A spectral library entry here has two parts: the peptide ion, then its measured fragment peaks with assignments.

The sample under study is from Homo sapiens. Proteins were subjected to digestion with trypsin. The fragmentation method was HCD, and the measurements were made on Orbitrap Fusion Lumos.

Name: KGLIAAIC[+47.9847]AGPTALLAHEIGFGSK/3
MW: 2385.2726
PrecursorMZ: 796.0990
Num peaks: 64
215.137 12
291.165 12 y3+
298.102 12
299.206 11 b3+
412.290 53 b4+
455.331 11 a5+
483.327 21 b5+
537.312 68
554.363 24 b6+
614.943 10
666.280 12
667.447 50 b7+
707.416 29
707.876 10
710.489 18
720.891 30 y14++
736.470 11
747.435 14
749.403 97 y15++
749.905 100 y15++ iso1
765.347 15
775.622 20
779.365 38
784.922 48 y16++
785.422 60 y16++ iso1
803.946 12
804.839 12
805.441 19
812.496 11
820.502 12
827.242 15
830.450 21
840.998 19
846.449 12
856.256 16
860.419 44 y17++
874.435 18 y8+
878.432 72
889.477 20 b9+
890.468 20
890.669 13
891.062 11
916.960 14 y18++
927.027 15
933.587 12
940.505 14
942.498 13
945.473 36 y9+
952.976 12
955.527 26
970.512 13
984.537 33
987.996 23 y20++
991.517 27
1001.544 16
1005.532 15
1013.048 42
1018.541 15
1034.628 23
1058.558 22 y10+
1171.645 12 y11+
1172.639 15 y11+ iso1
1181.707 14
1202.694 11
Assignment confidence: 0.90

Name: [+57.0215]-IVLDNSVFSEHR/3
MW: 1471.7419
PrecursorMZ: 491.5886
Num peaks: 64
129.102 7
136.075 9
143.117 67 a1+
147.112 6
175.118 11 y1+
185.164 8 int. VL-CO
193.096 13
197.164 10
199.179 6
201.122 6 int. LD-CO
202.106 9
213.159 4 int. VL
216.122 5
225.158 6
229.117 7 int. LD
242.185 40 a2+
270.180 21 b2+
278.112 7
299.097 3 int. DNS-H2O
312.176 14 y2+
317.108 4 int. DNS
335.153 3
336.186 4
338.163 7 y5++
341.180 4
343.158 3 int. LDN
383.263 7 b3+
384.734 12
391.741 20
412.180 5
430.191 8 int. LDNS
441.218 6 y3+
488.232 8 y8++
498.289 9 b4+
501.263 4
528.249 36 y4+
545.746 10 y9++
548.790 3
551.281 6
552.276 3
555.314 4
585.356 7
593.284 3 y10-H2O++
593.776 4 y10-NH3++
602.287 31 y10++
612.331 9 b5+
650.344 3
651.351 5
651.820 12 y11++
657.305 4 y5-H2O+
663.326 7
675.316 100 y5+
681.352 15 b6-H2O+
685.386 7
689.341 3
697.289 6
699.362 18 b6+
756.322 7
774.383 15 y6+
803.384 5
861.415 9 y7+
869.404 8
975.455 7 y8+
1090.480 11 y9+
Assignment confidence: 0.90